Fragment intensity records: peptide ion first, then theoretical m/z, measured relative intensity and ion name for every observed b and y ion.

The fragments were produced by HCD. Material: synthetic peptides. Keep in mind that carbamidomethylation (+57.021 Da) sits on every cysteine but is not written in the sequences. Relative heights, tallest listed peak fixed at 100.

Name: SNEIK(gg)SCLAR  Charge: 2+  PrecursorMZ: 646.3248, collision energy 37
175.119		23 = y1
202.082		52 = b2
246.156		14 = y2
331.125		39 = b3
359.240		7 = y3
444.209		3 = b4
519.271		20 = y4
606.303		100 = y5
848.441		88 = y6
961.525		40 = y7
1090.567		32 = y8

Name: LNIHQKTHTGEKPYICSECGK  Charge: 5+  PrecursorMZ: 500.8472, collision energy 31
147.113		24 = y1
204.134		25 = y2
228.134		42 = b2
364.165		64 = y3
370.639		11 = y6²⁺
486.772		6 = b8²⁺
493.208		17 = y4
557.239		19 = y9²⁺
580.240		77 = y5
674.984		13 = y17³⁺
714.318		23 = y12²⁺
720.670		52 = y18³⁺
740.270		100 = y6
764.842		33 = y13²⁺
853.354		32 = y7
947.943		6 = y16²⁺
1016.418		9 = y8
1113.470		34 = y9

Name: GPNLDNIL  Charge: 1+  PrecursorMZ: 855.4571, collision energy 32
155.081		20 = b2
269.124		93 = b3
382.208		55 = b4
497.235		100 = b5
611.278		25 = b6
724.362		52 = b7

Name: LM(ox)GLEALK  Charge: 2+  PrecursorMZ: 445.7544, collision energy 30
147.113		34 = y1
260.197		21 = y2
261.127		22 = b2
318.148		11 = b3
331.234		21 = y3
389.212		11 = y7²⁺
431.232		2 = b4
460.277		16 = y4
560.275		1 = b5
573.361		5 = y5
630.382		100 = y6
777.417		44 = y7

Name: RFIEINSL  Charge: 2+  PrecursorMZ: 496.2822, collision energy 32
132.102		27 = y1
219.134		35 = y2
273.655		2 = b4²⁺
304.177		4 = b2
333.177		2 = y3
417.261		21 = b3
430.735		6 = b7²⁺
546.303		100 = b4
659.388		56 = b5
773.430		61 = b6
860.462		15 = b7

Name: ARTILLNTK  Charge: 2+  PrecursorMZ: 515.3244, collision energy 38
147.113		79 = y1
228.146		4 = b2
248.160		58 = y2
329.193		9 = b3
362.203		17 = y3
442.277		27 = b4
475.287		7 = y4
555.361		100 = b5
588.372		6 = y5
668.445		70 = b6
782.488		69 = b7
883.536		9 = b8

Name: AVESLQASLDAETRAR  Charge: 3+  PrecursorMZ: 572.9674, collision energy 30
171.113		18 = b2
175.119		2 = y1
300.155		4 = b3
352.196		5 = y6²⁺
387.187		2 = b4
409.709		1 = y7²⁺
466.251		2 = y8²⁺
503.305		1 = y4
509.767		10 = y9²⁺
545.286		29 = y10²⁺
609.315		30 = y11²⁺
665.857		15 = y12²⁺
703.385		5 = y6
709.373		50 = y13²⁺
773.895		100 = y14²⁺
818.411		1 = y7
823.429		2 = y15²⁺

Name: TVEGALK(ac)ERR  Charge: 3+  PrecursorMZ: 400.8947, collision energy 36
166.114		9 = y2²⁺
175.119		50 = y1
201.123		27 = b2
315.688		6 = y4²⁺
331.220		17 = y2
372.230		12 = y5²⁺
407.748		11 = y6²⁺
436.259		71 = y7²⁺
460.263		4 = y3
500.780		100 = y8²⁺
550.315		13 = y9²⁺
630.368		5 = y4
743.452		3 = y5
871.511		1 = y7

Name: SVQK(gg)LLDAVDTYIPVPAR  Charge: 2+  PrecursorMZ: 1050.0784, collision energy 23
175.119		4 = y1
315.166		2 = b3
343.209		37 = y3
442.277		1 = y4
539.330		100 = y5
557.304		9 = b4
652.414		20 = y6
670.388		19 = b5
783.472		22 = b6
815.477		10 = y7
892.999		11 = y15²⁺
898.499		16 = b7
916.525		15 = y8
957.028		18 = y16²⁺
969.536		14 = b8
1031.552		35 = y9
1068.605		27 = b9
1130.620		17 = y10
1183.632		10 = b10
1201.658		19 = y11
1284.679		5 = b11
1316.684		29 = y12
1429.769		23 = y13
1447.743		13 = b12
1542.853		16 = y14
1560.827		46 = b13
1756.948		13 = b15

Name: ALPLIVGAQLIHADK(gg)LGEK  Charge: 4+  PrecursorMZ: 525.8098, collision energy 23
185.128		12 = b2
333.177		1 = y3
395.265		3 = b4
455.921		2 = y11³⁺
479.600		1 = y12³⁺
498.607		2 = y13³⁺
506.265		2 = y8²⁺
508.349		4 = b5
531.630		4 = y14³⁺
562.807		6 = y9²⁺
569.325		2 = y15³⁺
619.349		10 = y10²⁺
639.370		100 = y17³⁺
664.439		1 = b7
683.378		6 = y11²⁺
718.896		3 = y12²⁺
747.407		19 = y13²⁺
796.941		9 = y14²⁺
853.483		9 = y15²⁺
910.025		1 = y16²⁺